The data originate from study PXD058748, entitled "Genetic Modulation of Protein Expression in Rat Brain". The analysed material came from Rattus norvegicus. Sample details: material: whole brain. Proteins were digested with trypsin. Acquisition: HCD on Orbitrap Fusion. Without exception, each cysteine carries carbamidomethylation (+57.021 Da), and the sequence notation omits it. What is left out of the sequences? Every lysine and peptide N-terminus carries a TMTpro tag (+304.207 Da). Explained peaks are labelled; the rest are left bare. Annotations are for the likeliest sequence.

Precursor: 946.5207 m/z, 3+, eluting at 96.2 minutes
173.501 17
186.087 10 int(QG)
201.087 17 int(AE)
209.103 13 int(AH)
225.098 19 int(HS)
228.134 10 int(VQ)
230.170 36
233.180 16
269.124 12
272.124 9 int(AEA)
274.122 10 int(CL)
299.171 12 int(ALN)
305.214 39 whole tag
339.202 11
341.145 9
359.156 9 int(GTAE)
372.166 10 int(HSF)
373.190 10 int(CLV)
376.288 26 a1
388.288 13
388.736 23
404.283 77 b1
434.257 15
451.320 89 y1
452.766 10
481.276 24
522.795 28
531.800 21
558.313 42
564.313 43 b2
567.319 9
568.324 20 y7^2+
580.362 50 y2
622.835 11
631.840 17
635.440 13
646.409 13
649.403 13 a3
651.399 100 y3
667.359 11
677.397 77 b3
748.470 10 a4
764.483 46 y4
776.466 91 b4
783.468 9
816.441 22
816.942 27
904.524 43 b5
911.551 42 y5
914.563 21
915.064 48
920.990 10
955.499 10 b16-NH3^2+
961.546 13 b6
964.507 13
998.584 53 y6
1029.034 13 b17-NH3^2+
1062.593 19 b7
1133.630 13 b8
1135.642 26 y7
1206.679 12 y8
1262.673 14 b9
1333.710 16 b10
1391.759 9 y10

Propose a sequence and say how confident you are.
1) VCLVQGTAEALNAAHSFIAEK (almost certain)

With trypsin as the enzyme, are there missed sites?
It has none.

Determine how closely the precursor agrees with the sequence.
Referenced to the computed m/z of 946.5207, the error is 0.0 ppm.